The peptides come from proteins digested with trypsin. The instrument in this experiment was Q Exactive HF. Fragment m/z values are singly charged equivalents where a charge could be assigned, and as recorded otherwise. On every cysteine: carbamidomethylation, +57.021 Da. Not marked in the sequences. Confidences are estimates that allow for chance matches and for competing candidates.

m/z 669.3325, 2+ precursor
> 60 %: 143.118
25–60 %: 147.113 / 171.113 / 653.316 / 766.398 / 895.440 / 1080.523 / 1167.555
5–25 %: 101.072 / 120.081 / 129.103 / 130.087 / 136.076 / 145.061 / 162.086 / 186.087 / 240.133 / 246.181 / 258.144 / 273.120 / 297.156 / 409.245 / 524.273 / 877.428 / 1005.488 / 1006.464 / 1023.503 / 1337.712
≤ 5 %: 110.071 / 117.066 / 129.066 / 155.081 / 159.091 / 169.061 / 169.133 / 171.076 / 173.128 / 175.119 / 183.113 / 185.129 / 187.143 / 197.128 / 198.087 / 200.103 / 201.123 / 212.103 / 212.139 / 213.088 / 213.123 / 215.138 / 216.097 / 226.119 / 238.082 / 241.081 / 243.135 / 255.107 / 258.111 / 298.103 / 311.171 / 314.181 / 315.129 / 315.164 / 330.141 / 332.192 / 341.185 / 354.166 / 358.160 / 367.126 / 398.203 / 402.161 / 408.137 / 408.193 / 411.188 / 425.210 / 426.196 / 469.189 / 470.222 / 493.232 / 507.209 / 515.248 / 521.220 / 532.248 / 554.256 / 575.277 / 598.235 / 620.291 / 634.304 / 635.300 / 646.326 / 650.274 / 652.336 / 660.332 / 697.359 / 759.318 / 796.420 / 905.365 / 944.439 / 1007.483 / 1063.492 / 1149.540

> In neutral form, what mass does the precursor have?
The m/z less the proton mass (1.00728), all multiplied by 2, is 1336.650 Da.

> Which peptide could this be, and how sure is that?
GLSGQELEDYVK
Estimated probability: 99%
Other candidates: n/a

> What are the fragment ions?
- y1, 147.113
- y2, 246.181
- y3, 409.245
- y4, 524.273
- y5, 653.316
- y6, 766.398
- y7, 895.440
- y8, 1023.503
- y9, 1080.523
- y10, 1167.555
- b2, 171.113
- b3, 258.144
- b4, 315.164
- y1-H2O, 129.103
- y1-NH3, 130.087
- y5-H2O, 635.300
- y7-H2O, 877.428
- y8-H2O, 1005.488
- y8-NH3, 1006.464
- y9-NH3, 1063.492
- y9-NH3++, 532.248
- y10-H2O, 1149.540
- y10-H2O++, 575.277
- b3-H2O, 240.133
- b4-H2O, 297.156
- b5-H2O, 425.210
- b5-NH3, 426.196
- b6-H2O, 554.256
- a2, 143.118
- parent-H2O++, 660.332
- internal SG-CO, 117.066
- internal SG, 145.061
- internal LS-CO, 173.128
- internal LS-H2O, 183.113
- internal GQ, 186.087
- internal LS, 201.123
- internal EL-CO, 215.138
- internal EL, 243.135
- internal SGQ-H2O, 255.107
- internal QE, 258.111
- internal SGQ, 273.120
- internal GQE, 315.129
- internal LED, 358.160
- internal SGQE, 402.161
- internal EDY, 408.137
- internal EDYV, 507.209
- Q immonium, 101.072
- Y immonium, 136.076

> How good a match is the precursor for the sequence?
Calc. m/z 669.3328, error -0.5 ppm.

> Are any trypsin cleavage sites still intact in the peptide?
No.

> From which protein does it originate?
NmrA-like domain-containing protein (BJF96_g5668, A0AA45ALQ7), residues 285 to 296 (other genes whose proteins hold it: 1).